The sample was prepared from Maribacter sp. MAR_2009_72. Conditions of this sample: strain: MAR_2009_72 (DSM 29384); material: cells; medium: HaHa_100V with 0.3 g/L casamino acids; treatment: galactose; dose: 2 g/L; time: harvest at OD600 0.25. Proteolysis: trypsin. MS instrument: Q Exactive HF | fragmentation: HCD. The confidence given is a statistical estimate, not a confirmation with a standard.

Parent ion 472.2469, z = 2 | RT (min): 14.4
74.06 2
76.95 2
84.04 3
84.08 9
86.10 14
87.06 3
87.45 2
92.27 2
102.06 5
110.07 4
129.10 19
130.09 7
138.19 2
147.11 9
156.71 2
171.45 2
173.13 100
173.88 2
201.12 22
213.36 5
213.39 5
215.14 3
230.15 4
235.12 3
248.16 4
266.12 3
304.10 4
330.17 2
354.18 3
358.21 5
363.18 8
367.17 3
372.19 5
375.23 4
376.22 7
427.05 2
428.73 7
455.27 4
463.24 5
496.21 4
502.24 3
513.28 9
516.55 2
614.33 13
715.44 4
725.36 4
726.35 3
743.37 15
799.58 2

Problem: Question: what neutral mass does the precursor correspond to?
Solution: Taking the proton mass 1.00728 off the m/z and then multiplying by 2 gives 942.479 Da.

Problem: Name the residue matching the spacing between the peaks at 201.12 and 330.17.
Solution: gap=129.05; residue=glutamate (E); residue mass=129.04

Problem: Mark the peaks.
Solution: 147.11: y1; 248.16: y2; 376.22: y3; 513.28: y4; 614.33: y5; 743.37: y6; 372.19: y6^2; 428.73: y7^2; 201.12: b2; 330.17: b3; 129.10: y1-18; 130.09: y1-17; 230.15: y2-18; 358.21: y3-18; 725.36: y6-18; 363.18: y6-18^2; 173.13: a2; 463.24: p-18^2; 266.12: internal-HQ; 367.17: internal-THQ; 496.21: internal-ETHQ; 74.06: T immonium; 84.04: E-18 immonium; 84.08: K-17 immonium; 86.10: L/I immonium; 102.06: E immonium; 110.07: H immonium

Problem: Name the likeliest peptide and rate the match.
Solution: SLETHQTK
ID confidence: 99%

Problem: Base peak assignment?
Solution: m/z 173.13 is labelled a2, which refers to the first 2 residues (SL), charge 1+, minus CO.

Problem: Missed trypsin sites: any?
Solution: No site was missed.

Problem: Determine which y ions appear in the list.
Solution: y1, y2, y3, y4, y5, y6 and y7.

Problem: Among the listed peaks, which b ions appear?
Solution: b2 and b3.